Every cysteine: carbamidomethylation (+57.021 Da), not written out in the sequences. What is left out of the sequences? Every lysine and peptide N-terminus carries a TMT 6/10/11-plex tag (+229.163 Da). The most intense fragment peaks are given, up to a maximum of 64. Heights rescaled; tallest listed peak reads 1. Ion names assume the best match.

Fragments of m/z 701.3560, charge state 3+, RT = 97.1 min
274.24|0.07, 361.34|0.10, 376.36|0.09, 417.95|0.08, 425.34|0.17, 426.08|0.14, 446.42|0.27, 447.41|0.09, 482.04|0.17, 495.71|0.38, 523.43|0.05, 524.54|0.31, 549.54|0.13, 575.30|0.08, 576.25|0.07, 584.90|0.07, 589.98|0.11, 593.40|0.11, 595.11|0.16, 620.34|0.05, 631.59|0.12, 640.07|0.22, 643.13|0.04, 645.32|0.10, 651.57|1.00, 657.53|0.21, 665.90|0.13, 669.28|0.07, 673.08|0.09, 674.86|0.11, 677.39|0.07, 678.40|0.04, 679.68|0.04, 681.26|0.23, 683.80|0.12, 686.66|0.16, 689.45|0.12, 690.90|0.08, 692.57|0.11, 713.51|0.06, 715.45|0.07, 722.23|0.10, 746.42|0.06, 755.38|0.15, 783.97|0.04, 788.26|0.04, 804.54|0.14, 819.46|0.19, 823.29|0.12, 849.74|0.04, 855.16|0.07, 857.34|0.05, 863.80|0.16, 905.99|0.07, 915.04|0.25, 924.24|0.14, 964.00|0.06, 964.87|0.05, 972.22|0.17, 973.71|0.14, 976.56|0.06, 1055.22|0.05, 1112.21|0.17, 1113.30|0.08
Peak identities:
274.24 y2
361.34 b4^2
417.95 b5^2
446.42 b6^2
495.71 b7^2
524.54 b8^2
575.30 b3-NH3 or y5-H2O
589.98 b9^2
593.40 y5
640.07 b10^2
690.90 b11^2
722.23 y6
755.38 b12^2
783.97 b13^2
804.54 y15^2
823.29 y7
857.34 b14^2
905.99 b15-H2O^2
915.04 b15^2
924.24 y8
1055.22 y9
1112.21 y10
1113.30 y10 13C
Shortlist:
* QHPELGVGMTTEGFDVR | 99%
Molecular formula: C88[13C]4H145N24[15N]O29S | Monoisotopic mass: 2101.0465 Da | Precursor error: -0.2 ppm | Matched intensity: 38% | Cleavages seen: 13 of 16 | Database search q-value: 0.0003 | Protein: Intraflagellar transport protein 70A (IFT70A, Q86WT1) | Position in protein: 221-237 | Residues the ladder does not order: Q1-H2, P3-E4, V16-R17

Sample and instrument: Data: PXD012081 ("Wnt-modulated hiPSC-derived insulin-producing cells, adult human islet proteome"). The sample derives from Homo sapiens. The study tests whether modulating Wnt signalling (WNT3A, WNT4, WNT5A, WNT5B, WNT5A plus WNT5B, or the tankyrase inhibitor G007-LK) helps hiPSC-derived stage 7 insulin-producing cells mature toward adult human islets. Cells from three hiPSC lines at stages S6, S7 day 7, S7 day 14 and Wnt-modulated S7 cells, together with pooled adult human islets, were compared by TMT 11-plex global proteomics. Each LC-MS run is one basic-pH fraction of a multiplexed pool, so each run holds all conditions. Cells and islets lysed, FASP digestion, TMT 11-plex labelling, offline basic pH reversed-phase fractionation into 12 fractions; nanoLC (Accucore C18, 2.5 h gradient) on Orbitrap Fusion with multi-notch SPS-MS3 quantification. The sample: run type: fraction series; material: hiPSC-derived pancreatic endocrine cells and adult pancreatic islets (mixed in TMT pool); extract: basic pH reversed-phase peptide fraction. Digest: trypsin. Tandem mass spectra were obtained on Orbitrap Fusion by means of CID fragmentation. The fragment scans are low resolution (about ±0.5 m/z).